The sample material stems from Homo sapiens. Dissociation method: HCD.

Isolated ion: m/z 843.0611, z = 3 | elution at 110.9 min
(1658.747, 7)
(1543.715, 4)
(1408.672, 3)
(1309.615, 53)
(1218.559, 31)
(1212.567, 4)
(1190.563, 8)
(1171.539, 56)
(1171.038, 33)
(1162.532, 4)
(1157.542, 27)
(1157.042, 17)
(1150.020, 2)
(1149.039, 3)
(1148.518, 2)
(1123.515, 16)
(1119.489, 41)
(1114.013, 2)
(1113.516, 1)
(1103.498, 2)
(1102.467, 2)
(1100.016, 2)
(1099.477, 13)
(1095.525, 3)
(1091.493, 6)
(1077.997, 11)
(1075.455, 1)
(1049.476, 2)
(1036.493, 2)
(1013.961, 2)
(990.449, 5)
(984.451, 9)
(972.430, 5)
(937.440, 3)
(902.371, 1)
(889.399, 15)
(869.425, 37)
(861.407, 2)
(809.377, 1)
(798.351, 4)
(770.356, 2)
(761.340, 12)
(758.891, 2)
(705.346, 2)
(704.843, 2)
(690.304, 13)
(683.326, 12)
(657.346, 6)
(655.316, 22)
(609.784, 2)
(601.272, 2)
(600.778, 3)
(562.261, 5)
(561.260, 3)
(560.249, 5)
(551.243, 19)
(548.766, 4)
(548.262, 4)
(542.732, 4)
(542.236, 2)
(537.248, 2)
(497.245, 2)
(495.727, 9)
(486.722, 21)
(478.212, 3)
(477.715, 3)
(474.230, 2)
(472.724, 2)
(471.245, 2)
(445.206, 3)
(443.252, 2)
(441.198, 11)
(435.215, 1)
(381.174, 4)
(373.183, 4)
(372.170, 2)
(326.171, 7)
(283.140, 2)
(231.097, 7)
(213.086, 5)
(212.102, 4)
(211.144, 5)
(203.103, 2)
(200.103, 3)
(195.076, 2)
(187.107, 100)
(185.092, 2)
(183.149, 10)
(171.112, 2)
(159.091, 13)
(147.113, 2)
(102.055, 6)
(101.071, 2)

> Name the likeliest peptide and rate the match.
{"DRTTSEAQTEVPLDDPDRAGWPA": "firm"}

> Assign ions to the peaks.
101.071 is immonium Q | 102.055 is immonium E | 159.091 is immonium W | 183.149 is int PL-CO | 185.092 is int DP-CO | 187.107 is y2 | 200.103 is int AQ | 203.103 is int TT | 211.144 is int PL | 213.086 is int DP | 231.097 is int TE | 326.171 is int EVP | 372.170 is b7-H2O++ | 373.183 is b3 | 381.174 is b7++ | 435.215 is y8++ | 441.198 is int PLDD | 445.206 is b8++ | 471.245 is int RAGW | 474.230 is b4 | 486.722 is b9-H2O++ | 495.727 is b9++ | 497.245 is int PDRAG | 551.243 is b10-H2O++ | 560.249 is b10++ | 561.260 is b5 | 600.778 is b11-H2O++ | 601.272 is b11-NH3++ | 609.784 is b11++ | 655.316 is y12++ | 657.346 is y6 | 683.326 is int PDRAGW | 690.304 is b6 | 704.843 is y13++ | 705.346 is y13++ M+1 | 761.340 is b7 | 861.407 is a8 | 869.425 is y8 | 889.399 is b8 | 972.430 is b9-H2O | 984.451 is y9 | 990.449 is b9 | 1013.961 is b18++ | 1077.997 is b20++ | 1091.493 is a10 | 1099.477 is y10 | 1102.467 is b10-NH3 | 1119.489 is b10 | 1162.532 is b21-NH3++ | 1171.038 is b21++ | 1171.539 is b21++ M+1 | 1190.563 is a11 | 1212.567 is y11 | 1218.559 is b11 | 1309.615 is y12 | 1408.672 is y13 | 1543.715 is b14 | 1658.747 is b15

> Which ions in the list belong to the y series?
y2, y6, y8, y9, y10, y11, y12 and y13.

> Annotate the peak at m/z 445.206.
The peak at m/z 445.206 is b8++: the first 8 residues (DRTTSEAQ), charge 2+.